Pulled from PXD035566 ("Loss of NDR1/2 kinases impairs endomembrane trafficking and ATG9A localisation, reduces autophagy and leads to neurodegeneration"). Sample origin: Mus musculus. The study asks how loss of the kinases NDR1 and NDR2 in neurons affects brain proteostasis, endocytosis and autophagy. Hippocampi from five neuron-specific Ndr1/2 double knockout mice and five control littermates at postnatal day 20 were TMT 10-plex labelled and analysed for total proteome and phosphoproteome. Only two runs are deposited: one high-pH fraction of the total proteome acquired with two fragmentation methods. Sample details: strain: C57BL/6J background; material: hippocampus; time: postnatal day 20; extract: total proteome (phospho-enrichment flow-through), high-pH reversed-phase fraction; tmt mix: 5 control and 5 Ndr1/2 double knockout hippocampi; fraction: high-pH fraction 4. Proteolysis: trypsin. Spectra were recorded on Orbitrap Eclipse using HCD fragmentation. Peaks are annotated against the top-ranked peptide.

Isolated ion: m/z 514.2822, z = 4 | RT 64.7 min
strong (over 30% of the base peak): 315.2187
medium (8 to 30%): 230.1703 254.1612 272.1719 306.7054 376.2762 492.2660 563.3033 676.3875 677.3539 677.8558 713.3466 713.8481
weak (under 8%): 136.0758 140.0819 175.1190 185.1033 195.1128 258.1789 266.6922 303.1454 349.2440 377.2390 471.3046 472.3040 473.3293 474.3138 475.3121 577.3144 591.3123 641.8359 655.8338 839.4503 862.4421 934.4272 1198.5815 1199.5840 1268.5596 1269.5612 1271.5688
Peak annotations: y(1) = 376.2762; y(2)++ = 266.6922; y(3)++ = 315.2187; b(1) = 377.2390; b(2) = 492.2660; b(3) = 563.3033; b(4) = 676.3875; b(5) = 839.4503; b(8)++ = 591.3123; b(9)++ = 655.8338; b(10)++ = 713.3466; y(2)-NH3++ = 258.1789; y(3)-NH3++ = 306.7054; a(1) = 349.2440; internal PR = 254.1612; Imm-Y = 136.0758; whole tag = 230.1703; b(10)++ iso1 = 713.8481
Best candidate: [+229.1629]-FDAIYRGEEDPRK[+229.1629] [confident]
Modified residues: a TMT 6/10/11-plex tag on the N-terminus and a TMT 6/10/11-plex tag on K13 | Elemental formula: C86[13C]8H146N22[15N]2O27 | Mass error: -0.1 ppm | Explained intensity: 70% | Cleavages seen: 10 of 12 | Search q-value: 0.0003 | Protein: Calcium-dependent secretion activator 1 (Cadps, Q80TJ1) | Residues: 239-251 | Organism: Mus musculus | Neutral mass: 2053.100 Da